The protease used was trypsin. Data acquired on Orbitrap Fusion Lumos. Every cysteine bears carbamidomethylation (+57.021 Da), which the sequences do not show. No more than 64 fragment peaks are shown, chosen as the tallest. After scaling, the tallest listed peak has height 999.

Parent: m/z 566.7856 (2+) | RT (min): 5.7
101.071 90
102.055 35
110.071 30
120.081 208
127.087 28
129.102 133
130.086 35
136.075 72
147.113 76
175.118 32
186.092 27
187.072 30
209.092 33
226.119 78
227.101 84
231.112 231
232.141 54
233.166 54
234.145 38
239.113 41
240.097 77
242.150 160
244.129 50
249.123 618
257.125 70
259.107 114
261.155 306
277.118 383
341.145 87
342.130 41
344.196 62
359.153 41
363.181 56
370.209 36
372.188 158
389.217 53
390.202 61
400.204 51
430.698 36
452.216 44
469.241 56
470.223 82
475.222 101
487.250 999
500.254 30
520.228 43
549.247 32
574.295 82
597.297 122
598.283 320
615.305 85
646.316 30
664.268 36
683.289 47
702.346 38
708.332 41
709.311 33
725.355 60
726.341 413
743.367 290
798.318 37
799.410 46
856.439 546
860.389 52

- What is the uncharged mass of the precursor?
  Computed: 1131.557 Da. Method: (m/z − 1.00728) × 2.

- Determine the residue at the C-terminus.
  Residue: lysine (K).

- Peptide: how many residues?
  9 residues.

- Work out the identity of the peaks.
  immonium Q = 101.071, a1+ = 102.055, immonium F = 120.081, y1-H2O+ = 129.102, y1-NH3+ = 130.086, y1+ = 147.113, int PE-H2O = 209.092, int QP = 226.119, int PE = 227.101, int IQ = 242.150, y4++ = 244.129, a2+ = 249.123, int QQ = 257.125, b2-H2O+ = 259.107, y2+ = 261.155, b2+ = 277.118, int PEN = 341.145, y6-H2O++ = 363.181, int IQQ = 370.209, y6++ = 372.188, int FIQ = 389.217, b3+ = 390.202, y4-H2O+ = 469.241, y4-NH3+ = 470.223, y4+ = 487.250, b4-H2O+ = 500.254, y5-H2O+ = 597.297, y5-NH3+ = 598.283, y5+ = 615.305, b5+ = 646.316, b6-H2O+ = 725.355, b6-NH3+ = 726.341, b6+ = 743.367

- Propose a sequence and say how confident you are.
  EFIQQPENK, probability 99%

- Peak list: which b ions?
  b2, b3, b5 and b6.

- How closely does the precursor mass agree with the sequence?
  Expected m/z 566.7853; deviation +0.5 ppm.

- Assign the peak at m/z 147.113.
  m/z 147.113 = y1+; the last residue (K), charge 1+.